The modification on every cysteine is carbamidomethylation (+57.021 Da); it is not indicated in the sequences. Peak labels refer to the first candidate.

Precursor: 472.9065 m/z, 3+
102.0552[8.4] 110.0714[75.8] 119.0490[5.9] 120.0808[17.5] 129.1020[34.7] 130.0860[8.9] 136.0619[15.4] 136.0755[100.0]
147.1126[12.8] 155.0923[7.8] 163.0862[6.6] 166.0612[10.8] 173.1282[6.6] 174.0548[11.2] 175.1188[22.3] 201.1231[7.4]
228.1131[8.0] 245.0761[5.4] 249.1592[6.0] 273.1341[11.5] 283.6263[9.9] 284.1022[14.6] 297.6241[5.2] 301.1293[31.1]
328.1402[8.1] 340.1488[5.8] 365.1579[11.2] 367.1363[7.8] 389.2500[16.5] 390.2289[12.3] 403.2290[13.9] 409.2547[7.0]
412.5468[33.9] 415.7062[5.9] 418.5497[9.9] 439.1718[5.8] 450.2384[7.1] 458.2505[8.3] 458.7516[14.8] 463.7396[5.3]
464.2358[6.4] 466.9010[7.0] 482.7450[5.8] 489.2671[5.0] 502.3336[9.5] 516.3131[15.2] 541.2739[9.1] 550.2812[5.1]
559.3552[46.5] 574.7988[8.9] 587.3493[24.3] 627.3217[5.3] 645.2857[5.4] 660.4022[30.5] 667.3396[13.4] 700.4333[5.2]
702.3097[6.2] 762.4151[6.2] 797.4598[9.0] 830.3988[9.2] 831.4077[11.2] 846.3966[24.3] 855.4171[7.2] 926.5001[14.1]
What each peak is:
102.06  immonium E
110.07  immonium H
136.08  immonium Y
175.12  y1
273.13  a2
301.13  b2
328.14  int HW(+3.99)
389.25  y3
390.23  y7-H2O(2+)
418.55  y10(3+)
466.90  prec-H2O(3+)
502.33  y4
550.28  y9-NH3(2+)
559.36  y5
627.32  y10(2+)
660.40  y6
797.46  y7
926.50  y8
Peptide call: YHW(+3.99)EHTGLTLR
Estimated probability: 90%
Mods: oxidation to kynurenine on W3 | Calculated monoisotopic mass: 1415.6946 Da | Share of listed intensity explained: 47% | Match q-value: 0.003 | Source protein: Apolipoprotein B-100 (APOB, P04114) | Species: Homo sapiens | Order not fixed by the main ion series: T9-L10

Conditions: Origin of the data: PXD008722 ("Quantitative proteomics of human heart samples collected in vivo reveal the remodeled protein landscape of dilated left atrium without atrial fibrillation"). Organism of origin: Homo sapiens. Conditions of this sample: material: right atrium biopsy; clinical group: mitral valve regurgitation; fraction: 1. Peptides were produced with trypsin as the protease. Run on Q Exactive, fragmented with HCD.